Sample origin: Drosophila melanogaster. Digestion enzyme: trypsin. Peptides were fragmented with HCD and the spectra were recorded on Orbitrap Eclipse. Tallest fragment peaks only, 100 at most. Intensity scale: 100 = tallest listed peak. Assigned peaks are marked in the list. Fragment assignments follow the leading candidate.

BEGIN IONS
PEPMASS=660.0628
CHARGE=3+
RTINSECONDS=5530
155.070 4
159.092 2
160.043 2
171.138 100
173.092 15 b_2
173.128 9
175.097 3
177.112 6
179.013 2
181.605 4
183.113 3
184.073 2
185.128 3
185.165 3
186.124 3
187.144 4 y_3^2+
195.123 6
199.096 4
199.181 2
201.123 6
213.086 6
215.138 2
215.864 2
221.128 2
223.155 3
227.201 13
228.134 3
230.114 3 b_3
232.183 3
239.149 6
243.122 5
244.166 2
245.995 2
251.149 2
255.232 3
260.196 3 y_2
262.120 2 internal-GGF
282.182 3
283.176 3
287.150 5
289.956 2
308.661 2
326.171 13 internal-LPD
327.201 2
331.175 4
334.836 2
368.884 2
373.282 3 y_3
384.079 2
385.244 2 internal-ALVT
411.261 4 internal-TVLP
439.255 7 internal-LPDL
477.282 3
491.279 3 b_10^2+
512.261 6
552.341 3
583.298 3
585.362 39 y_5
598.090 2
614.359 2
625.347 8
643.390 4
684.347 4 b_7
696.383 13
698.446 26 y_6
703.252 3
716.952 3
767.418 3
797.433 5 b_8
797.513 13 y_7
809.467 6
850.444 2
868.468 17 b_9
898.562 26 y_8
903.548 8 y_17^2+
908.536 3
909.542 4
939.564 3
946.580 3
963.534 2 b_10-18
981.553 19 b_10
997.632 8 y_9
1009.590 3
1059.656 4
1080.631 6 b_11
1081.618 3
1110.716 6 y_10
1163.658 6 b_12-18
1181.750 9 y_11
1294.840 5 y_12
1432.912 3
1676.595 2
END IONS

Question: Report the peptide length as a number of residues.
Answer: The peptide is 19 residues long.

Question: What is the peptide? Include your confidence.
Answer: TAGGFLHIALVTVLPDLLK
Posterior probability: 99%

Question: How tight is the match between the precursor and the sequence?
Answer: Theory gives m/z 660.0627; the error is then +0.1 ppm.

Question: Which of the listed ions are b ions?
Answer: b2, b3, b7, b8, b9, b10 and b11.